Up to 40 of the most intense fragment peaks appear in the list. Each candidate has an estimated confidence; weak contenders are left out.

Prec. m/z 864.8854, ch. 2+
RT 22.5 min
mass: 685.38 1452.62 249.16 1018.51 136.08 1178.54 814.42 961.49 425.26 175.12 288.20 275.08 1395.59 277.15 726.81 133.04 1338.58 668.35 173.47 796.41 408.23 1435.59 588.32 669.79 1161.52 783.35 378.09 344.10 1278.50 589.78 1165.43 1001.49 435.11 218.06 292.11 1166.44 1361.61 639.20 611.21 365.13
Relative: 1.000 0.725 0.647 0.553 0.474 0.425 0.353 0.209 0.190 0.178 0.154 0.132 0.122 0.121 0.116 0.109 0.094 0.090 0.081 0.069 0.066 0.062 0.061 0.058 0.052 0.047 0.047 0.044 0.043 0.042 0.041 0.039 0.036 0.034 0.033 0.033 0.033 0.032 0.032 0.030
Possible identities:
#1 YIGGC[+57.0215]C[+57.0215]GFEPYHIR, 99%
Modified residues: carbamidomethylation on C5 and carbamidomethylation on C6 | Chemical formula: C77H109N21O21S2 | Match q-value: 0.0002
Ion assignments:
- 175.12: y1 +R
- 288.20: y2 +I
- 425.26: y3 +H
- 588.32: y4 +Y
- 685.38: y5 +P
- 814.42: y6 +E
- 961.49: y7 +F
- 1018.51: y8 +G
- 1178.54: y9 +C[+57.0215]
- 589.78: y9++
- 1338.58: y10 +C[+57.0215]
- 669.79: y10++
- 1395.59: y11 +G
- 1452.62: y12 +G
- 726.81: y12++
- 783.35: y13++ +I
- 277.15: b2 +YI
- 408.23: y3-NH3
- 668.35: y5-NH3
- 796.41: y6-H2O
- 1001.49: y8-NH3
- 1161.52: y9-NH3
- 1435.59: y12-NH3
- 249.16: a2
- 218.06: int GC[+57.0215]
- 275.08: int GGC[+57.0215]
- 365.13: int C[+57.0215]GF
- 378.09: int GC[+57.0215]C[+57.0215]
- 435.11: int GGC[+57.0215]C[+57.0215]
- 133.04: imm. C(cam)
- 136.08: imm. Y

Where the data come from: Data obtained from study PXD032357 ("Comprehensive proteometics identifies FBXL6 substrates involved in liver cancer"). Organism: Mus musculus. The sample: material: liver tissue; health: tumour-adjacent tissue. The enzyme used for digestion was trypsin. Mass spectrometer: Orbitrap Fusion. Fragmentation method: HCD.